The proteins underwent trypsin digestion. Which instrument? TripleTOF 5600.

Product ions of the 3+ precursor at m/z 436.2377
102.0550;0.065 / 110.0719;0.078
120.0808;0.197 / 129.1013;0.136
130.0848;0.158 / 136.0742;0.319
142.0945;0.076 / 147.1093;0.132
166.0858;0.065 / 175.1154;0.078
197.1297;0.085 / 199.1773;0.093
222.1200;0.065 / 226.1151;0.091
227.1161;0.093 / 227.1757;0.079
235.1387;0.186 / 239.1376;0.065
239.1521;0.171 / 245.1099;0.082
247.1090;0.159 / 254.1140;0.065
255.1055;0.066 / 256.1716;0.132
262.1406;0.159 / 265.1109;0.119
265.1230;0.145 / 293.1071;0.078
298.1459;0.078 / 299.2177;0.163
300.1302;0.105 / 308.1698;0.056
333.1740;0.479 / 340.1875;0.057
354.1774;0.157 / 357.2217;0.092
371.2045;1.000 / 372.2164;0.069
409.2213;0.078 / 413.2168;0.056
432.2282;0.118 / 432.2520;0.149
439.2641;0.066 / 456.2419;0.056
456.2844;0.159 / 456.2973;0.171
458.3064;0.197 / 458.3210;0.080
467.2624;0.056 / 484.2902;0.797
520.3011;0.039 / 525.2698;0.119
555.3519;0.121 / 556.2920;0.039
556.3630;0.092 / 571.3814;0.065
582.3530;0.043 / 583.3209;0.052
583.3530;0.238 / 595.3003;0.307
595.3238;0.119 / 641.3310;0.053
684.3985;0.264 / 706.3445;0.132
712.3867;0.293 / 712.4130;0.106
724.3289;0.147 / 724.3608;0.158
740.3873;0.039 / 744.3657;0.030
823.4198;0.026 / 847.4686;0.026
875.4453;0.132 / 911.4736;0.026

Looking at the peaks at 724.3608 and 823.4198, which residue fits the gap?
The gap is 99.0590, which matches valine (V), residue mass 99.0684.

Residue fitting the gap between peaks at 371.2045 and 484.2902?
The step is 113.0857; leucine or isoleucine (L/I) has residue mass 113.0841 and matches it.

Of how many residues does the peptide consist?
Length: 11 residues.

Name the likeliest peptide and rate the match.
VRDIVEYVADK - 99%

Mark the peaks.
immonium E at 102.0550; b2-NH3^2+ at 120.0808; y1-H2O at 129.1013; y1-NH3 at 130.0848; immonium Y at 136.0742; y1 at 147.1093; b2-NH3 at 239.1521; y2-NH3 at 245.1099; b2 at 256.1716; y2 at 262.1406; int(EY) at 293.1071; y5^2+ at 298.1459; y3 at 333.1740; b3-NH3 at 354.1774; b3 at 371.2045; y4 at 432.2520; a4 at 456.2844; b4-NH3 at 467.2624; b4 at 484.2902; a5 at 555.3519; a5 isotope at 556.3630; b5 at 583.3530; y5 at 595.3003; y10-H2O^2+ at 595.3238; a6 at 684.3985; y6-H2O at 706.3445; b6 at 712.3867; y6 at 724.3608; y7 at 823.4198; a7 at 847.4686; b7 at 875.4453

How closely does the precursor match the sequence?
That is an error of -1.2 ppm, since the calculated m/z is 436.2382.

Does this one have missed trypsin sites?
The enzyme failed to cut after R2, giving a count of 1.